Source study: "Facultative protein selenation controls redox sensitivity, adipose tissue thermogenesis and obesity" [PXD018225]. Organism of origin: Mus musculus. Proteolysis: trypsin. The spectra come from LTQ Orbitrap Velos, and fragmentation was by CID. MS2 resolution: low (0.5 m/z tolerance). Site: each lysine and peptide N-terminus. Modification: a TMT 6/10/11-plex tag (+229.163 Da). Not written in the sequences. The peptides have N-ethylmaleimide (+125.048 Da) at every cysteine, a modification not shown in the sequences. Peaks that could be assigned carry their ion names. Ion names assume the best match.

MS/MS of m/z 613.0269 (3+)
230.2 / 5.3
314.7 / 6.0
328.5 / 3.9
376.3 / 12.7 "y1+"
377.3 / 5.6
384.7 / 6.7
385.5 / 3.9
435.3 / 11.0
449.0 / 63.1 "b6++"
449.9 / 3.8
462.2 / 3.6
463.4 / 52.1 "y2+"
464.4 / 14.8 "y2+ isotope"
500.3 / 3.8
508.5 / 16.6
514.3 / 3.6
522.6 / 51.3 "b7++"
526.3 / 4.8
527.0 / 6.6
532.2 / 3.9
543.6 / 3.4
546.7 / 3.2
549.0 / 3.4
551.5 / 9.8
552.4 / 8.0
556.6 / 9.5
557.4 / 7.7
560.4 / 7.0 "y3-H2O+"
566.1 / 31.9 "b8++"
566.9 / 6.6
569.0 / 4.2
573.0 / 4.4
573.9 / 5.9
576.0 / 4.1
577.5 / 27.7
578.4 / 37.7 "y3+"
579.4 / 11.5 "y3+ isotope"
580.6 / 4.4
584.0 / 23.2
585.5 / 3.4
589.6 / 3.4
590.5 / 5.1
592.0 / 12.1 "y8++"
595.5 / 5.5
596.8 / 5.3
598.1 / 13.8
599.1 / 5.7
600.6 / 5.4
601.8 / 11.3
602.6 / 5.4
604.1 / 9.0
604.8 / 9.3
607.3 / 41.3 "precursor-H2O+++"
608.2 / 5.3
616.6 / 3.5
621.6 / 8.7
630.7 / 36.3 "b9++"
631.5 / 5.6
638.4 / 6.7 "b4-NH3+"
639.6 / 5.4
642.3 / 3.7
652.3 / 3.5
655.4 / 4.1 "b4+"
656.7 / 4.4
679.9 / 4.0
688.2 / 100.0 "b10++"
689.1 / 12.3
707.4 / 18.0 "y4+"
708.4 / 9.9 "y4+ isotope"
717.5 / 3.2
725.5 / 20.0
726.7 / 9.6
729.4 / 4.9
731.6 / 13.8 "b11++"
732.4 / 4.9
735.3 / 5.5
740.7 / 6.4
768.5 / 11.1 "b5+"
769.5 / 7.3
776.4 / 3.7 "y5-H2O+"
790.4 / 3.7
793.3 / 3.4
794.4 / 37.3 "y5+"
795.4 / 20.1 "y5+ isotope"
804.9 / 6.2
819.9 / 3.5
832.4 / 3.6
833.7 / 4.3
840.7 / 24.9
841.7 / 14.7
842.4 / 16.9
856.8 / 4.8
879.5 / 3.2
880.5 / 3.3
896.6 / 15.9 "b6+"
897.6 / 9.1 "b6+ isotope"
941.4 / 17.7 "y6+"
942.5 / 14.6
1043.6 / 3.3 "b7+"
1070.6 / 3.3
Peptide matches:
1. RVAVIQFSEDSK (0.99)
Chemical formula: C76[13C]8H139N19[15N]2O24 | Calculated monoisotopic mass: 1836.0511 Da | Precursor mass error: +4.2 ppm | Backbone bonds with an ion: 8 of 11 | Protein: Collagen alpha-3(VI) chain (Col6a3, E9PWQ3) | Position in protein: 1267-1278 | Termini: one end was not made by the enzyme